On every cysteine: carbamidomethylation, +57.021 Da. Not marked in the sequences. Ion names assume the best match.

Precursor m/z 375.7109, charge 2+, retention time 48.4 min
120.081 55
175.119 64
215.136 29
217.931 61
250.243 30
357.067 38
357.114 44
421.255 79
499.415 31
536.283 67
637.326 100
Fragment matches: 120.081 -> imm. F, 215.136 -> b2, 536.283 -> y5, 637.326 -> y6
Proposed sequence: LTANGFK (0.90)
Modified residues: none
Precursor error: +0.1 ppm
Stretches of unproven order: A3-K7

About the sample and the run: The enzyme used for digestion was trypsin. Instrument | Q Exactive HF.